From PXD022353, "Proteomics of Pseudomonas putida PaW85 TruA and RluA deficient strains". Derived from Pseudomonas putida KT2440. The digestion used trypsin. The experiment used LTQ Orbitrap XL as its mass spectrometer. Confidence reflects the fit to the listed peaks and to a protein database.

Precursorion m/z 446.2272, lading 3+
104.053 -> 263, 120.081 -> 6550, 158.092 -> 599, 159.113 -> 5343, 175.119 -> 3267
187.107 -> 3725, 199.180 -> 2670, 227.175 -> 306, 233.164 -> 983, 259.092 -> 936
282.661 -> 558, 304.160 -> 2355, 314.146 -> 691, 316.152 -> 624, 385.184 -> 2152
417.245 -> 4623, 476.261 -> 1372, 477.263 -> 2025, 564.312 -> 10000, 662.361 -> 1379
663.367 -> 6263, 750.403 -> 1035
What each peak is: 175.119 (y1 +R), 304.160 (y2 +E), 417.245 (y3 +I), 564.312 (y4 +F), 282.661 (y4++), 750.403 (y6 +SV), 314.146 (b3 +NAQ), 385.184 (b4 +A), 158.092 (a2), 159.113 (SV-CO internal), 187.107 (SV internal), 104.053 (immonium M), 120.081 (immonium F)
Possible sequences:
1. NAQAMASVFIER	99%
Mods: none
Theoretical neutral mass: 1335.6605 Da
Bond coverage: 7 of 11
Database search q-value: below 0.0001
Observed mass: 1335.660 Da
Order not shown by the fragments: N1-Q3, M5-A6, S7-V8